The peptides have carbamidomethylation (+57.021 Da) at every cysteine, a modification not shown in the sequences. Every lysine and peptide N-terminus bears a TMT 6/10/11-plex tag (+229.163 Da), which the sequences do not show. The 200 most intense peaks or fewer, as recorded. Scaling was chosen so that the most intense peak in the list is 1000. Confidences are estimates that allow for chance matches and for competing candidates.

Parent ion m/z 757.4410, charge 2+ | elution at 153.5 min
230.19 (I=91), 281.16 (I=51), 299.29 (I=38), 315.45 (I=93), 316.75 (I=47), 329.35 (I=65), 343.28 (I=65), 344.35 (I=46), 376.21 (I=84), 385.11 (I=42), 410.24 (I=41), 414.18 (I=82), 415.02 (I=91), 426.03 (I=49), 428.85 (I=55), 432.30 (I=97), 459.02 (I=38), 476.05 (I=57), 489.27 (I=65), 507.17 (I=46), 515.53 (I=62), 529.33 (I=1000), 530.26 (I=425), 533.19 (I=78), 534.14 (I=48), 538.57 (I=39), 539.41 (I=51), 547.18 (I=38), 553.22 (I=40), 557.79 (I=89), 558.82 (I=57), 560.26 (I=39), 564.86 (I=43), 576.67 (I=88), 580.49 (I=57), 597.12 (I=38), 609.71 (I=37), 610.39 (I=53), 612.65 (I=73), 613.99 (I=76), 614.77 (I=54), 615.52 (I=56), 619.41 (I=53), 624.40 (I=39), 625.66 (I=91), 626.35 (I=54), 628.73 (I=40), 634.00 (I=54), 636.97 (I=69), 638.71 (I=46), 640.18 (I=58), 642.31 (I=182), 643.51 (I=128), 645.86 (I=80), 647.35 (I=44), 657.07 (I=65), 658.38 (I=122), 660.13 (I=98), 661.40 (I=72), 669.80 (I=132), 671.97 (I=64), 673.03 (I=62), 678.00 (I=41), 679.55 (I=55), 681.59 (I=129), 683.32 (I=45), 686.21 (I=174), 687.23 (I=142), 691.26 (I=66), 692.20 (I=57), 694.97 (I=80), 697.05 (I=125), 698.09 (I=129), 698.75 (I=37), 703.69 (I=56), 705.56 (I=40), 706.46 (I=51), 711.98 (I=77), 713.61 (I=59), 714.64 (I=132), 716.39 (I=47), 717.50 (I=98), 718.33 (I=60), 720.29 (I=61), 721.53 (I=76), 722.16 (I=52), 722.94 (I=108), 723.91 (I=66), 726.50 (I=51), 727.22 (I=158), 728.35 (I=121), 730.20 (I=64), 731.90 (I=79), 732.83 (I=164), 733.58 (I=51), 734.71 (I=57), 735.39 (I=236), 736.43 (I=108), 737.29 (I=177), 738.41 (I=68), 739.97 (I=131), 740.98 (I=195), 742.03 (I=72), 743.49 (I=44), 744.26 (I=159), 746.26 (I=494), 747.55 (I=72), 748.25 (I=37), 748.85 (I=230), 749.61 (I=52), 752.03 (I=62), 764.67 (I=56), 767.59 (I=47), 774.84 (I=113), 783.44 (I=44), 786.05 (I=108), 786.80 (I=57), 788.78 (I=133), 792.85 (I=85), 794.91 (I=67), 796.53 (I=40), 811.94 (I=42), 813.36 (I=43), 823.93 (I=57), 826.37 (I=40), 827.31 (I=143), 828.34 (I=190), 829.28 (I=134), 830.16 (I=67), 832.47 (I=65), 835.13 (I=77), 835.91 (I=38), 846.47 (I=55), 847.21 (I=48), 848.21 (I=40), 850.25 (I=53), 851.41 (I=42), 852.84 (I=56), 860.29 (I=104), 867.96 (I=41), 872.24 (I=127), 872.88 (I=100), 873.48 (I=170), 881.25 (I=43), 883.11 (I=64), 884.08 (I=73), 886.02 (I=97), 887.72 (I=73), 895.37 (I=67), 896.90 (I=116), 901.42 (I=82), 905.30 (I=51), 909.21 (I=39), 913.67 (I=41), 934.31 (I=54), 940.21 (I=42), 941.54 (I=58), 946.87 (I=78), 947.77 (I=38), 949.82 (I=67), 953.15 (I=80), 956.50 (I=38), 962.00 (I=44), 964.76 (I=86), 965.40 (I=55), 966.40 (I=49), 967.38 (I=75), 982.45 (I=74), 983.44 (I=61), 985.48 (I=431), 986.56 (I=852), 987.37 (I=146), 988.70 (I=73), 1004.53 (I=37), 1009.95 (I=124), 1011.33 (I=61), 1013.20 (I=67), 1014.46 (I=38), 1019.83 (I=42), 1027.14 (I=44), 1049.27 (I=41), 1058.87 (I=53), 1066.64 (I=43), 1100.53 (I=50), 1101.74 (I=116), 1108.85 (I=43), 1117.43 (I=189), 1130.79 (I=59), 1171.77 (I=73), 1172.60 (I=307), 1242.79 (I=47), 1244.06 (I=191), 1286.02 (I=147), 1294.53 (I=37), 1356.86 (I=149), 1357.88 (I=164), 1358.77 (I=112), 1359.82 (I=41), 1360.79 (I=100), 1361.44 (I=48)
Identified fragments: 385.11 [y3 +LPR], 686.21 [y6 +PGF], 872.24 [y7 +W], 985.48 [y8 +I], 1100.53 [y9 +D], 414.18 [b2 +LA], 529.33 [b3 +D], 642.31 [b4 +I], 828.34 [b5 +W], 982.45 [b7 +PG], 624.40 [b4-H2O], 530.26 [b3+i]
Plausible peptides:
* LADIWPGFLPR: very strong
Monoisotopic mass: 1512.8656 Da | Matched intensity: 15% | Bond coverage: 6 of 10 | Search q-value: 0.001 | Source protein: Tyrosine-protein kinase ephrin type A/B receptor-like domain-containing protein (PAPYR_8490, A0ABQ8UAH5) | Residues: 853-863 | Observed mass: 1512.867 Da | Residues the ladder does not order: L1-A2, P6-G7, L9-R11

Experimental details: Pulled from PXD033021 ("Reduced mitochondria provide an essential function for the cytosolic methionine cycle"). The sample originates from Paratrimastix pyriformis. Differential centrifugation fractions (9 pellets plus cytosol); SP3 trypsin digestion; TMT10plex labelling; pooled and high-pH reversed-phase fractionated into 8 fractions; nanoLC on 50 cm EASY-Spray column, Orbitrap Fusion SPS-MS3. Recorded for this sample: material: cells; tmt channels: differential centrifugation subcellular fractions (LOPIT). Protein digestion was performed with trypsin. The instrument was Orbitrap Fusion, and the fragmentation method was CID. Fragment tolerance: 0.5 m/z.